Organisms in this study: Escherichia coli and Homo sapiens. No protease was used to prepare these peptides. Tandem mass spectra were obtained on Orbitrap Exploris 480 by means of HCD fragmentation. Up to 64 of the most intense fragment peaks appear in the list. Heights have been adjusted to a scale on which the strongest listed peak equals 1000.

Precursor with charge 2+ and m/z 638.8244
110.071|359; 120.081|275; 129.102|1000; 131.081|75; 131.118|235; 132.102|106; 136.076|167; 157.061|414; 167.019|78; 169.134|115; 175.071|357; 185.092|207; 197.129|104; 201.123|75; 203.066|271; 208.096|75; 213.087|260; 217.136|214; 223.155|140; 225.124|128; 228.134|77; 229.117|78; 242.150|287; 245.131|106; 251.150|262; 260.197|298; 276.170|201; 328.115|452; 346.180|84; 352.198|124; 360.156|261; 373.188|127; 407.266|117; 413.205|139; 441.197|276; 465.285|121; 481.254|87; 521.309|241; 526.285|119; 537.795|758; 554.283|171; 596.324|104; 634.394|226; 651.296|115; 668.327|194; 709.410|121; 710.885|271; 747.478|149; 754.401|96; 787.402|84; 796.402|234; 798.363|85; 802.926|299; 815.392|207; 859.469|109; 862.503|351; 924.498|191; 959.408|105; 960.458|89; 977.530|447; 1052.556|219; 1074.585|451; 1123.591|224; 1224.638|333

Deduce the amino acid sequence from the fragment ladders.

Precursor (2+) at m/z 638.8244: neutral mass 1275.634 Da.

The y series is read from the C-terminus and starts from water plus a proton (19.018):
y1 132.102: +113.084 = L/I
y2 260.197: +128.095 = K
y3 407.266: +147.069 = F
y4 521.309: +114.043 = N
y5 634.394: +113.085 = L/I
y6 747.478: +113.084 = L/I
y7 862.503: +115.025 = D
y8 977.530: +115.027 = D
y9 1074.585: +97.055 = P
From the last y ion to the whole peptide (MH+): 202.06 = a gap that may be D + S (this step gives no order)

Partial sequence: <202.06>PDDLLNFKL. Mass does not tell L from I, so L stands for either.

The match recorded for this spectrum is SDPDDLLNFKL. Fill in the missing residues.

Gap 202.06 -> SD (202.059)
Total: 1275.635 Da calculated, 1275.634 Da from the precursor.

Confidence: confident, 99%
Interpreted peaks: {"120.081": "imm. F", "132.102": "y1", "175.071": "a2", "203.066": "b2", "260.197": "y2", "328.115": "DPD internal", "407.266": "y3", "441.197": "PDDL internal", "521.309": "y4", "537.795": "y9++", "554.283": "PDDLL internal", "634.394": "y5", "668.327": "PDDLLN internal", "747.478": "y6", "862.503": "y7", "977.530": "y8", "1074.585": "y9"}
Probable second peptide in the scan: LQMITIHLPSPVTAQKYRCELL, charge 4, m/z 639.35; its peaks: b2 242.150, b3 373.188, y6 796.402, y7 924.498, y8 1052.556, y9 1123.591, y10 1224.638